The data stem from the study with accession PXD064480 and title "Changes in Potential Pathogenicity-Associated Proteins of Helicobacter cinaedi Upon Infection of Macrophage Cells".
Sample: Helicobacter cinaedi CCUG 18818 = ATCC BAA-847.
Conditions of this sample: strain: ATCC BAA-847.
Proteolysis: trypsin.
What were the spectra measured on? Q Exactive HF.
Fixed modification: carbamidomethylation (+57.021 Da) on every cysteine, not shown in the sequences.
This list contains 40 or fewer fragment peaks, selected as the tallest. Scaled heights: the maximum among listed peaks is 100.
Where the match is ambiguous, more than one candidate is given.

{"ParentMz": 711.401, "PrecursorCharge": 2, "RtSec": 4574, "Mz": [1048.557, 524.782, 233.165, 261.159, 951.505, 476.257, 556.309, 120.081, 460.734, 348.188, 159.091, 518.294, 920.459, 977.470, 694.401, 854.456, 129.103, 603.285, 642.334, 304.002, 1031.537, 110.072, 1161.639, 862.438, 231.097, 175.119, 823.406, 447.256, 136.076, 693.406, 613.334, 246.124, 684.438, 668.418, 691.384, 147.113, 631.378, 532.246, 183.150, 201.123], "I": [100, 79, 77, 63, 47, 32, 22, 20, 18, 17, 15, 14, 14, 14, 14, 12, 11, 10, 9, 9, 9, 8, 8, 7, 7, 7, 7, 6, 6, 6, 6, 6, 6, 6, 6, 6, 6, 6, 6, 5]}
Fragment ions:
| m/z | ion |
|---|---|
| 147.11 | y1 +K |
| 691.38 | y5 |
| 854.46 | y6 +Y |
| 951.51 | y7 +P |
| 476.26 | y7(2+) |
| 1048.56 | y8 +P |
| 524.78 | y8(2+) |
| 1161.64 | y9 +I |
| 261.16 | b2 +FI |
| 129.10 | y1-18 |
| 1031.54 | y8-17 |
| 233.17 | a2 |
| 642.33 | int. PPYQR |
| 120.08 | immonium F |
| 136.08 | immonium Y |
Interpretation: FIIPPYQRPYK 99%
PTMs: none
Formula: C71H104N16O15
Monoisotopic mass: 1420.7867 Da
Matched intensity: 67%
Backbone bonds with an ion: 6 of 10
Source protein: DUF262 domain-containing protein (HCBAA847_0939, A0AAI8MIL9)
Neutral mass: 1420.787 Da